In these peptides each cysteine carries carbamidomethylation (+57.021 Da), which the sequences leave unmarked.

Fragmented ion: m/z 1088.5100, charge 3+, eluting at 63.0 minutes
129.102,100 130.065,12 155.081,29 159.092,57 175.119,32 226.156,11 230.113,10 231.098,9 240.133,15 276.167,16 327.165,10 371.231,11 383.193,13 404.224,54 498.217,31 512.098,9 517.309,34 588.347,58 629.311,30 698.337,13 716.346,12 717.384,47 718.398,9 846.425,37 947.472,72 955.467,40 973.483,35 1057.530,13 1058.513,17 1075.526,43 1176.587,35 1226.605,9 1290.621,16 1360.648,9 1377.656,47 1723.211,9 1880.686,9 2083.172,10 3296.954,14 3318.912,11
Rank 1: KEIEESKEPGVEDTEWSNTQTEEAIQTR, 0.99
Mods: none | Elemental formula: C136H215N37O56 | Precursor mass error: -1.0 ppm | Cleavages seen: 17 of 27 | Measured neutral mass: 3262.508 Da | Stretches of unproven order: K1-I3, K7-E8, P9-V11, E12-W16
Fragment annotation: int(PG) at 155.08; W immonium at 159.09; y1 at 175.12; int(TQ) at 230.11; int(TE) at 231.10; b2-H2O at 240.13; y2 at 276.17; b3 at 371.23; int(EPGV) at 383.19; y3 at 404.22; int(PGVED) at 498.22; y4 at 517.31; y5 at 588.35; b5 at 629.31; b6-H2O at 698.34; b6 at 716.35; y6 at 717.38; y7 at 846.43; y8 at 947.47; b8-H2O at 955.47; b8 at 973.48; y9-H2O at 1057.53; y9-NH3 at 1058.51; y9 at 1075.53; y10 at 1176.59; b11 at 1226.61; y11 at 1290.62; y12-NH3 at 1360.65; y12 at 1377.66

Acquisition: In terms of species, the sample is from Homo sapiens. Experimental condition: strain: primary human umbilical vein endothelial cells (HUVEC); material: cells; extract: nuclear protein fraction; treatment: untreated control; method: Q Exactive, data-dependent label-free. Proteins were proteolysed with trypsin. The experiment used HCD for fragmentation.